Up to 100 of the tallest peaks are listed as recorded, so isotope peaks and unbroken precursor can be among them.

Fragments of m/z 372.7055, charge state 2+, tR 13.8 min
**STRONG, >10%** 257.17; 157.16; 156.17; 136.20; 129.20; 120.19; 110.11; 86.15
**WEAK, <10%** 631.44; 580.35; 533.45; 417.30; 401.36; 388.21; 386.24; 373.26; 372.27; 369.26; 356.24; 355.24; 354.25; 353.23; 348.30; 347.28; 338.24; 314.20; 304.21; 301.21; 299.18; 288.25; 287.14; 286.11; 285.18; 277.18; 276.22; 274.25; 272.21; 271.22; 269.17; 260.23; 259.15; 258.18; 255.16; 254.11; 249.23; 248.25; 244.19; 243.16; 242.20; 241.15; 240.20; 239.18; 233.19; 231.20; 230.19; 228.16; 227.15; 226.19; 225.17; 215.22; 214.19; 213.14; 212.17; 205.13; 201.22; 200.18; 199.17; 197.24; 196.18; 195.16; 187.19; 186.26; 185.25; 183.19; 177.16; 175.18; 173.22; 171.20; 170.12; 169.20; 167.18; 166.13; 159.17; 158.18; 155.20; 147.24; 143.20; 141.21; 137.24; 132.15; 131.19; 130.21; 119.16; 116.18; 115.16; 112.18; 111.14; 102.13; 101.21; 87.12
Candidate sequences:
1. IAGFVTH - probable
Chemical formula: C35H53N9O9; Intensity explained: 23%; Cleavages seen: 6 of 6; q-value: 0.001; Organism: Apis mellifera; Neutral mass: 743.396 Da; Specificity: one end was not made by the enzyme; Residues whose order the peaks leave open: none
Interpreted peaks:
y1	156.17
y2	257.17
y3	356.24
y6	631.44
b2	185.25
b3	242.20
y2-18	239.18
b2-18	167.18
immonium H	110.11
immonium F	120.19

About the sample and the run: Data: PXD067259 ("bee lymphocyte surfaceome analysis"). This one is from Apis mellifera. Sample details: material: hemocytes; extract: cell-surface tryptic shaving peptides. Proteolytic enzyme: trypsin. The spectra come from Orbitrap Exploris 240, and fragmentation was by HCD. Expect fragment mass errors of up to 0.5 m/z.